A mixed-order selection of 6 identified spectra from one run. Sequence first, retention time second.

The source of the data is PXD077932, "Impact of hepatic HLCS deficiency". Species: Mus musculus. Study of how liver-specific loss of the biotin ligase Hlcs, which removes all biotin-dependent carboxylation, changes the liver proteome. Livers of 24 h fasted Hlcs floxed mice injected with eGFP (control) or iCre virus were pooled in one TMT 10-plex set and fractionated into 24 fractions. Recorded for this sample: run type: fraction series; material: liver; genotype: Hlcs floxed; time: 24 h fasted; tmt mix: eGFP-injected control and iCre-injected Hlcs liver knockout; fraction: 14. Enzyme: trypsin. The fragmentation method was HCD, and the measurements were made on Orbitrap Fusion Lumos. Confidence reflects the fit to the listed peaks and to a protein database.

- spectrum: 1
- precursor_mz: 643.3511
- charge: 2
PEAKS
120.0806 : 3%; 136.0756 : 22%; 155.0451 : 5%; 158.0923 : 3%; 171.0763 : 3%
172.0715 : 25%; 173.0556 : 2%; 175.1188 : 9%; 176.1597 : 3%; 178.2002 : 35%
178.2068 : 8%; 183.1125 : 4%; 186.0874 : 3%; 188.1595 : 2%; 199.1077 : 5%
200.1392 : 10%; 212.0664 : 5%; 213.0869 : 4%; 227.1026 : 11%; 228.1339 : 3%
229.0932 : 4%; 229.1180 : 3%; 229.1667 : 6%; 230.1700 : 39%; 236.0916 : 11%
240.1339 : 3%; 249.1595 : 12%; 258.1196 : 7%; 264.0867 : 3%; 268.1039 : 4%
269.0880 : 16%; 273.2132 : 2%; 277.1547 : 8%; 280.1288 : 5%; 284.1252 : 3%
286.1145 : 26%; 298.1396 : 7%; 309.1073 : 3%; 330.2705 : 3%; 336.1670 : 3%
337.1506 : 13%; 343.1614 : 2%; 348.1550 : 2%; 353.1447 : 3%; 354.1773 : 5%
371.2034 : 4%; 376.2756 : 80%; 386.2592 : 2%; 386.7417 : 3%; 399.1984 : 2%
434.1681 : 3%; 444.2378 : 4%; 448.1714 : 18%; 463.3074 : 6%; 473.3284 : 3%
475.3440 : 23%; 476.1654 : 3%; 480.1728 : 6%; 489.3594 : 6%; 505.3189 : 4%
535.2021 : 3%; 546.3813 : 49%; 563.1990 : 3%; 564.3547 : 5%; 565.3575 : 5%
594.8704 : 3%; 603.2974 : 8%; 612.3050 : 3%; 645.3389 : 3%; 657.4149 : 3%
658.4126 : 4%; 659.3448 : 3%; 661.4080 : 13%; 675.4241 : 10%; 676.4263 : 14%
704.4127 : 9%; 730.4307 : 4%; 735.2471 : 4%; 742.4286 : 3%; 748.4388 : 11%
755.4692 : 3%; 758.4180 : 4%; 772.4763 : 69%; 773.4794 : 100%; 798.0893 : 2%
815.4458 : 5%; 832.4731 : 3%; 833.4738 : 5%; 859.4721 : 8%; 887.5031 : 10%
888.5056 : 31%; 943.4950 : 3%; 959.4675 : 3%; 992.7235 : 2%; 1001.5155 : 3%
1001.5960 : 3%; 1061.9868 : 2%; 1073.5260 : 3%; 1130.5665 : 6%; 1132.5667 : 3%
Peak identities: 376.2756 = y_1, 475.3440 = y_2, 546.3813 = y_3, 675.4241 = y_4, 772.4763 = y_5, 386.7417 = y_5^2, 887.5031 = y_6, 172.0715 = b_2, 286.1145 = b_3, 399.1984 = b_4, 657.4149 = y_4-H2O, 155.0451 = b_2-NH3, 268.1039 = b_3-H2O, 269.0880 = b_3-NH3, 258.1196 = a_3, 371.2034 = a_4, 280.1288 = internal PEA-H2O, 298.1396 = internal PEA, 343.1614 = internal NID, 230.1700 = whole tag
Best match: GNNIDPEAVK(+229.16)
Estimated probability: 99%
Recorded at 35.0 min

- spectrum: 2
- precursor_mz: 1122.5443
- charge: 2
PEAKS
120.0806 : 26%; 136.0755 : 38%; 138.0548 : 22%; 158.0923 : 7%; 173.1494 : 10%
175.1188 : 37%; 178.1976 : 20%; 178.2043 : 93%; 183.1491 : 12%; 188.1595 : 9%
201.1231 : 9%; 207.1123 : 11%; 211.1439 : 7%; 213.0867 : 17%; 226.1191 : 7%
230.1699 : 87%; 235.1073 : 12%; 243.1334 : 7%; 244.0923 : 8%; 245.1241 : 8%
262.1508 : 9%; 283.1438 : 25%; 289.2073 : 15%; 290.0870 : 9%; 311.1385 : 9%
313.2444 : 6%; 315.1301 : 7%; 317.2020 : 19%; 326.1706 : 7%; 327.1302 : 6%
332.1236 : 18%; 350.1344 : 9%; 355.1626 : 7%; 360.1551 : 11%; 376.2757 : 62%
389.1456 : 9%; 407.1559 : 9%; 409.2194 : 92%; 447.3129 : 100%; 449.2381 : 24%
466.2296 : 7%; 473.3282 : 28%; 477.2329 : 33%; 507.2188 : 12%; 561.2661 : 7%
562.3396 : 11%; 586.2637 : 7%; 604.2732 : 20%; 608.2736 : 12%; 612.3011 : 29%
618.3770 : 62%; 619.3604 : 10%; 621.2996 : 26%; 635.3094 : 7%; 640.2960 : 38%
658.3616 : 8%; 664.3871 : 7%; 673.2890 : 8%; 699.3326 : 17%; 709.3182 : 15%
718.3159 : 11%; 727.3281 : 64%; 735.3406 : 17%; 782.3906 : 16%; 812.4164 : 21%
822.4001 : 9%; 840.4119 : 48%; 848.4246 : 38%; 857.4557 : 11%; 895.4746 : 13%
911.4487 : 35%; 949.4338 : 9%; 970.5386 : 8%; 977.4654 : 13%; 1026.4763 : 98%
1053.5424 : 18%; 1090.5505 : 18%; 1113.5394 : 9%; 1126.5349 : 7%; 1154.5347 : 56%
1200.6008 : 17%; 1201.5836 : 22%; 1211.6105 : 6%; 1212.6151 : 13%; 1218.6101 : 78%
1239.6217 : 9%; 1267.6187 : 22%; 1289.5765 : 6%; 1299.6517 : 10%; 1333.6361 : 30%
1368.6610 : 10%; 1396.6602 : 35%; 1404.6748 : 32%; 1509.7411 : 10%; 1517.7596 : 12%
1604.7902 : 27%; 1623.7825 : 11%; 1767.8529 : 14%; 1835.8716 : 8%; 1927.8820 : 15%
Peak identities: 175.1188 = y_1, 262.1508 = y_2, 409.2194 = y_3, 621.2996 = y_5, 735.3406 = y_6, 848.4246 = y_7, 977.4654 = y_8, 1090.5505 = y_9, 1218.6101 = y_10, 1333.6361 = y_11, 1404.6748 = y_12, 1517.7596 = y_13, 1604.7902 = y_14, 1767.8529 = y_15, 1927.8820 = y_16, 317.2020 = b_1, 477.2329 = b_2, 640.2960 = b_3, 727.3281 = b_4, 840.4119 = b_5, 911.4487 = b_6, 1026.4763 = b_7, 1154.5347 = b_8, 1267.6187 = b_9, 1396.6602 = b_10, 1509.7411 = b_11, 1623.7825 = b_12, 1835.8716 = b_14, 158.0923 = y_1-NH3, 245.1241 = y_2-NH3, 507.2188 = y_4-NH3, 604.2732 = y_5-NH3, 718.3159 = y_6-NH3, 1200.6008 = y_10-H2O, 1201.5836 = y_10-NH3, 709.3182 = b_4-H2O, 822.4001 = b_5-H2O, 289.2073 = a_1, 449.2381 = a_2, 612.3011 = a_3, 699.3326 = a_4, 812.4164 = a_5, 1126.5349 = a_8, 1239.6217 = a_9, 1368.6610 = a_10, 1113.5394 = parent-H2O^2, 201.1231 = internal SL, 207.1123 = internal FS-CO, 213.0867 = internal PD, 235.1073 = internal FS, 243.1334 = internal LE, 244.0923 = internal DQ, 315.1301 = internal ADQ, 327.1302 = internal NPD, 332.1236 = internal DFS-H2O, 350.1344 = internal DFS, 360.1551 = internal PDF, 120.0806 = imm. F, 136.0755 = imm. Y, 230.1699 = whole tag
Best match: (+229.16)-SC(+57.02)YSLADQLELNPDFSR
Estimated probability: 99%
Recorded at 65.1 min

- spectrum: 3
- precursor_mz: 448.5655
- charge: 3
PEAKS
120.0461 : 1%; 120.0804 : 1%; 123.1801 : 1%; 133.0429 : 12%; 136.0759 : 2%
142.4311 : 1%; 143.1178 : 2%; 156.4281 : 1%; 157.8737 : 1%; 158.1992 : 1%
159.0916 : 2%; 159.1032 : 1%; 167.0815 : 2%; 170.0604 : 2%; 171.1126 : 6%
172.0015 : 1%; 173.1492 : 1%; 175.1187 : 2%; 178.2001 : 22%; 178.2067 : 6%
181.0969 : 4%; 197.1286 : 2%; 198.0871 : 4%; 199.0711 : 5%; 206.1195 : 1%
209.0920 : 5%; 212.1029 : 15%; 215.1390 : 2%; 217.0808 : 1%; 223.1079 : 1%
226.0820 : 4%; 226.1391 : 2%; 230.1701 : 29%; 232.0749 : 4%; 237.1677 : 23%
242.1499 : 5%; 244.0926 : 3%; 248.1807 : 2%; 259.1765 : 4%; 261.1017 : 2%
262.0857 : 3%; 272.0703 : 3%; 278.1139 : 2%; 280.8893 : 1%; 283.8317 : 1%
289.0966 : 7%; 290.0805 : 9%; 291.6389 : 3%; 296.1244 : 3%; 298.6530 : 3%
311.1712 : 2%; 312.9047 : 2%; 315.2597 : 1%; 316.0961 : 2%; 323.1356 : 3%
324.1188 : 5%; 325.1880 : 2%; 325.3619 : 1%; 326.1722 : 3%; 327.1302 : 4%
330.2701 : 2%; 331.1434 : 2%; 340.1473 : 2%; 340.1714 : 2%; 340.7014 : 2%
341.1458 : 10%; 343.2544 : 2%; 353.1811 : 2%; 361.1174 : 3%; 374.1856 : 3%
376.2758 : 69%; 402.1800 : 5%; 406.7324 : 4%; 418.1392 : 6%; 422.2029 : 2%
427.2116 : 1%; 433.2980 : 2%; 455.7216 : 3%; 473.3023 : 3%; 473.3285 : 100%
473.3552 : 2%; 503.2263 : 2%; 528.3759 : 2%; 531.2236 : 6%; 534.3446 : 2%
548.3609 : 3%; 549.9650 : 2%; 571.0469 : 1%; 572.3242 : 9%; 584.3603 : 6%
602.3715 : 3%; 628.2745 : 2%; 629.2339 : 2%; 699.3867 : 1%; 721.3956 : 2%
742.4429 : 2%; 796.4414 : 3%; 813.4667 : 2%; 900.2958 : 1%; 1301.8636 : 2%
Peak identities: 376.2758 = y_1, 473.3285 = y_2, 237.1677 = y_2^2, 602.3715 = y_3, 813.4667 = y_5, 171.1126 = b_2, 242.1499 = b_3, 402.1800 = b_4, 531.2236 = b_5, 628.2745 = b_6, 584.3603 = y_3-H2O, 699.3867 = y_4-NH3, 796.4414 = y_5-NH3, 143.1178 = a_2, 374.1856 = a_4, 503.2263 = a_5, 212.1029 = internal PN, 226.0820 = internal NE-H2O, 232.0749 = internal AC(+57.02), 244.0926 = internal NE, 262.0857 = internal C(+57.02)E-CO, 272.0703 = internal C(+57.02)E-H2O, 289.0966 = internal GAC(+57.02), 290.0805 = internal C(+57.02)E, 323.1356 = internal EPN-H2O, 341.1458 = internal EPN, 361.1174 = internal AC(+57.02)E, 418.1392 = internal GAC(+57.02)E, 133.0429 = imm. C(cam), 230.1701 = whole tag
Best match: IGAC(+57.02)EPNEPK(+229.16)
Estimated probability: 99%
Recorded at 25.5 min

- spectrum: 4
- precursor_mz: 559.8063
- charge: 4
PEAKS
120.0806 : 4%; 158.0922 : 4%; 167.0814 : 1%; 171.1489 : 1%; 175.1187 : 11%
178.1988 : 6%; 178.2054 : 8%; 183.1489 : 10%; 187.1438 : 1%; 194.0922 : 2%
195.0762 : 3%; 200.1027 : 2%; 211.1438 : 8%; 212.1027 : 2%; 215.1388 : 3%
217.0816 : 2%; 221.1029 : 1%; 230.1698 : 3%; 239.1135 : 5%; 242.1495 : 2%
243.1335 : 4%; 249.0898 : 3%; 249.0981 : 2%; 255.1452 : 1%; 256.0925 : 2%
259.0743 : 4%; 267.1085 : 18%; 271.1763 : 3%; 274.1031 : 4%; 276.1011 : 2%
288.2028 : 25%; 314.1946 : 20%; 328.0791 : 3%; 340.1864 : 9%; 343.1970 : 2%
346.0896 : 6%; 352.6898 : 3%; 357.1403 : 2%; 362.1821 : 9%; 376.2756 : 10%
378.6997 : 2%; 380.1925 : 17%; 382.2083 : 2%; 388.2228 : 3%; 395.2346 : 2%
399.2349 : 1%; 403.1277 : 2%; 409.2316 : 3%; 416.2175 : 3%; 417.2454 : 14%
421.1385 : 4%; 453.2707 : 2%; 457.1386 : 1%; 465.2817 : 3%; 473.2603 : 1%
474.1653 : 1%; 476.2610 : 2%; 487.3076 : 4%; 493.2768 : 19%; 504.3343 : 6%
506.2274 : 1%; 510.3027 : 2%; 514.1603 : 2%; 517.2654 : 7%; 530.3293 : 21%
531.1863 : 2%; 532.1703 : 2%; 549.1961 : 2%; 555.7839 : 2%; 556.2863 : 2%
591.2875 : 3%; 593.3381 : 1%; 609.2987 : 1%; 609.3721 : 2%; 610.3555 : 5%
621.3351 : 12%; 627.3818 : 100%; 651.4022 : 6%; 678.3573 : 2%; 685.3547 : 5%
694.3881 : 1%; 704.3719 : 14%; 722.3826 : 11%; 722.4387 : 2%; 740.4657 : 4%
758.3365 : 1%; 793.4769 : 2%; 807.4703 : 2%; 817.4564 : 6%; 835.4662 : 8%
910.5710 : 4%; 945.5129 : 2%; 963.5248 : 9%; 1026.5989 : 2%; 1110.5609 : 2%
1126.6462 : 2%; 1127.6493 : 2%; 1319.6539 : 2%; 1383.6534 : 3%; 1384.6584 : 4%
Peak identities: 175.1187 = y_1, 288.2028 = y_2, 417.2454 = y_3, 530.3293 = y_4, 627.3818 = y_5, 314.1946 = y_5^2, 740.4657 = y_6, 910.5710 = y_8, 1126.6462 = y_10, 267.1085 = b_2, 380.1925 = b_3, 493.2768 = b_4, 621.3351 = b_5, 722.3826 = b_6, 835.4662 = b_7, 963.5248 = b_8, 1110.5609 = b_9, 555.7839 = b_9^2, 1383.6534 = b_12, 158.0922 = y_1-NH3, 271.1763 = y_2-NH3, 399.2349 = y_3-H2O, 609.3721 = y_5-H2O, 610.3555 = y_5-NH3, 249.0981 = b_2-H2O, 362.1821 = b_3-H2O, 704.3719 = b_6-H2O, 352.6898 = b_6-H2O^2, 817.4564 = b_7-H2O, 409.2316 = b_7-H2O^2, 945.5129 = b_8-H2O, 473.2603 = b_8-H2O^2, 1319.6539 = b_12-CH4SO, 239.1135 = a_2, 465.2817 = a_4, 593.3381 = a_5, 694.3881 = a_6, 807.4703 = a_7, 183.1489 = internal IP-CO, 187.1438 = internal TL-CO, 211.1438 = internal IP, 215.1388 = internal TL, 217.0816 = internal TD, 242.1495 = internal IQ, 243.1335 = internal EI, 249.0898 = internal M(+15.99)T, 256.0925 = internal TDG-H2O, 274.1031 = internal TDG, 276.1011 = internal QM(+15.99), 340.1864 = internal PLE, 343.1970 = internal IQT, 421.1385 = internal M(+15.99)TDG, 453.2707 = internal IPLE, 1127.6493 = y_10 iso1, 1384.6584 = b_12 iso1
Best match: HEIIQTLQM(+15.99)TDGLIPLEIR
Estimated probability: 99%
Recorded at 67.2 min

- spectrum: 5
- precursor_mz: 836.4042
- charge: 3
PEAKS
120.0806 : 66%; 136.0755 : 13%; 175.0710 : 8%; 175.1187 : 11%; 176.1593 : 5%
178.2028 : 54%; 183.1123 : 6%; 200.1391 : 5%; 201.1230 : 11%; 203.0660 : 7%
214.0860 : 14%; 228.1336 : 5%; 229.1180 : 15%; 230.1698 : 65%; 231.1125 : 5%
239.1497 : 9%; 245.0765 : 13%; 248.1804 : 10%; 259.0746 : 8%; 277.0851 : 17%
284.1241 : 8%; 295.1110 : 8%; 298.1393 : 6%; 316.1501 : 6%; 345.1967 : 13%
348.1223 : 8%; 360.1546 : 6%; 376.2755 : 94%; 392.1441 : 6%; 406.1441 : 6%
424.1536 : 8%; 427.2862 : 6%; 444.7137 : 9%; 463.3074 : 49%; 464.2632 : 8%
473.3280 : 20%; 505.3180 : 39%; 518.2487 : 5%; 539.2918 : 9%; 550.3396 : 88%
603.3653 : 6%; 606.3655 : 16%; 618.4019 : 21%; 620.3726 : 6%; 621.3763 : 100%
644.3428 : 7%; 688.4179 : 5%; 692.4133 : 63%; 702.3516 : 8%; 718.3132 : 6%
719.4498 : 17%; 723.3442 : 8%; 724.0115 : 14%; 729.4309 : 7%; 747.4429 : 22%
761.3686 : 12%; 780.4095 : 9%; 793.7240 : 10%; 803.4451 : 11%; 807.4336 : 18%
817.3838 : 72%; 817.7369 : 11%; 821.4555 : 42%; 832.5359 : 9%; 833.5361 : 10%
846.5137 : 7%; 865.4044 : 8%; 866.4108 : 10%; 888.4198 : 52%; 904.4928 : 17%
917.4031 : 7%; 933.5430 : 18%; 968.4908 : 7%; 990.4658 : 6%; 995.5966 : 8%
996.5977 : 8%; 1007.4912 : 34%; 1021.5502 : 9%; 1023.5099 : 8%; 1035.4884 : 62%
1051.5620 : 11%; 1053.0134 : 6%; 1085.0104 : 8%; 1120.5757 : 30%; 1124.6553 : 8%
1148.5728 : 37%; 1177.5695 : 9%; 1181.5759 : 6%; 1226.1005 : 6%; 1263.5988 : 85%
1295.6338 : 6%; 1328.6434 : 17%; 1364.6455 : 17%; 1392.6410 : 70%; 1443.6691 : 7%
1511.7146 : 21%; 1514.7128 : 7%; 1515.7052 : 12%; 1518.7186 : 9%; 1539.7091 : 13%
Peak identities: 376.2755 = y_1, 463.3074 = y_2, 550.3396 = y_3, 621.3763 = y_4, 692.4133 = y_5, 821.4555 = y_6, 968.4908 = y_7, 539.2918 = b_5, 702.3516 = b_6, 817.3838 = b_7, 888.4198 = b_8, 444.7137 = b_8^2, 1035.4884 = b_9, 518.2487 = b_9^2, 1148.5728 = b_10, 1263.5988 = b_11, 1392.6410 = b_12, 1539.7091 = b_13, 603.3653 = y_4-H2O, 803.4451 = y_6-H2O, 904.4928 = y_7-CH4SO, 1051.5620 = y_8-CH4SO, 1295.6338 = y_10-CH4SO, 239.1497 = b_2-NH3, 120.0806 = b_2-NH3^2, 1007.4912 = a_9, 1120.5757 = a_10, 1364.6455 = a_12, 1511.7146 = a_13, 175.0710 = internal SS, 201.1230 = internal LD-CO, 229.1180 = internal LD, 245.0765 = internal DE, 259.0746 = internal M(+15.99)E-H2O, 277.0851 = internal M(+15.99)E, 284.1241 = internal GPE, 295.1110 = internal FM(+15.99), 348.1223 = internal M(+15.99)EA, 392.1441 = internal DEF, 406.1441 = internal EFM(+15.99)-H2O, 424.1536 = internal EFM(+15.99), 136.0755 = imm. Y, 230.1698 = whole tag
Best match: VRGPEYDAFLDEFM(+15.99)EAASSK(+229.16)
Estimated probability: 99%
Recorded at 68.5 min

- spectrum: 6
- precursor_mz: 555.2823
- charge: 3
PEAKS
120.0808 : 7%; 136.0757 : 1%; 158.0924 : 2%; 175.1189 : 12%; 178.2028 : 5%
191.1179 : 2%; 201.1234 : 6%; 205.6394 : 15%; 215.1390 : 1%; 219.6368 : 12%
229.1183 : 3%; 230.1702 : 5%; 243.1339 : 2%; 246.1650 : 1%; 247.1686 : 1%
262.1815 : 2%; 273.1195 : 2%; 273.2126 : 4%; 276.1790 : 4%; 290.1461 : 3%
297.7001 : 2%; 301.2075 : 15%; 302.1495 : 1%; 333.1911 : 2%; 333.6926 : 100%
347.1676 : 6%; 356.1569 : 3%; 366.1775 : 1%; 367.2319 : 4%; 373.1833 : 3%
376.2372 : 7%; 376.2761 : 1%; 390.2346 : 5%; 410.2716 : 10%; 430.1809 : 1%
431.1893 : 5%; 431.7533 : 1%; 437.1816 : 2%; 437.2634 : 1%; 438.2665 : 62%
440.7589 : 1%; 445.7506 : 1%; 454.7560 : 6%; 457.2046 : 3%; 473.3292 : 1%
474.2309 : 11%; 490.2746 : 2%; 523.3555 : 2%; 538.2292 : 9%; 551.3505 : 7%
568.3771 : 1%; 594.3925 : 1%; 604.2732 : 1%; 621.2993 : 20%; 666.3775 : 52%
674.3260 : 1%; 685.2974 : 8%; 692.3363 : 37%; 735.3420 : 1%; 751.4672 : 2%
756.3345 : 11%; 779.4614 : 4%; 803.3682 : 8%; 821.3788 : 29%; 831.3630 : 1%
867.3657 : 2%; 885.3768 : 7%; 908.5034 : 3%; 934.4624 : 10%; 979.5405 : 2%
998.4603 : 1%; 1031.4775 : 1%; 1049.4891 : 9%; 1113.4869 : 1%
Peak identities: 175.1189 = y_1, 290.1461 = y_2, 437.1816 = y_3, 538.2292 = y_4, 685.2974 = y_5, 756.3345 = y_6, 885.3768 = y_7, 998.4603 = y_8, 1113.4869 = y_9, 301.2075 = b_1, 438.2665 = b_2, 219.6368 = b_2^2, 551.3505 = b_3, 276.1790 = b_3^2, 666.3775 = b_4, 333.6926 = b_4^2, 779.4614 = b_5, 390.2346 = b_5^2, 908.5034 = b_6, 454.7560 = b_6^2, 979.5405 = b_7, 490.2746 = b_7^2, 158.0924 = y_1-NH3, 273.1195 = y_2-NH3, 373.1833 = y_3-CH4SO, 474.2309 = y_4-CH4SO, 621.2993 = y_5-CH4SO, 692.3363 = y_6-CH4SO, 821.3788 = y_7-CH4SO, 867.3657 = y_7-H2O, 934.4624 = y_8-CH4SO, 1049.4891 = y_9-CH4SO, 445.7506 = b_6-H2O^2, 273.2126 = a_1, 410.2716 = a_2, 523.3555 = a_3, 751.4672 = a_5, 201.1234 = internal LD-CO, 215.1390 = internal IE-CO, 229.1183 = internal LD, 243.1339 = internal IE, 366.1775 = internal HLD, 120.0808 = imm. F, 230.1702 = whole tag
Best match: (+229.16)-AHLDIEAFTM(+15.99)DR
Estimated probability: 99%
Recorded at 58.5 min